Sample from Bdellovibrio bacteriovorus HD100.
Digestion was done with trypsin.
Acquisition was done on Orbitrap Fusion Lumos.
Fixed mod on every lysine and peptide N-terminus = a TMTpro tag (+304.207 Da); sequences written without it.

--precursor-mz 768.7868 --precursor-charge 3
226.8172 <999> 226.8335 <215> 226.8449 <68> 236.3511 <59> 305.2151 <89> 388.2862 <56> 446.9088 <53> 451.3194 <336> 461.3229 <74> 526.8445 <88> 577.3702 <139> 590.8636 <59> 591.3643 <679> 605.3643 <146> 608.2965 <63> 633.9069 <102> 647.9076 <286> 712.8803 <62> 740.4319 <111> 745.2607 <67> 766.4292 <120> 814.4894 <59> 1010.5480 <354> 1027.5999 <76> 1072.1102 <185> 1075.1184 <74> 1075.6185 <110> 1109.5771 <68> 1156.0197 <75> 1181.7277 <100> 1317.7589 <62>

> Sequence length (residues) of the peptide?
12 residues.

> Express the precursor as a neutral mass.
2303.339 Da; that is (m/z − 1.00728) times 3.

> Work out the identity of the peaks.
{"451.32": "y1", "766.43": "y4", "1010.55": "y6", "461.32": "b3^2+", "526.84": "b4^2+", "1181.73": "b5", "591.36": "b5^2+", "647.91": "b6^2+", "305.22": "whole tag"}

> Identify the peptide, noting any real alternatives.
KLAMEIPFGEEK
Assignment confidence: firm
Other candidates: none

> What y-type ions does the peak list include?
y1, y4 and y6.

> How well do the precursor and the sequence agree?
The calculated value is m/z 768.7866, and the resulting error is +0.2 ppm.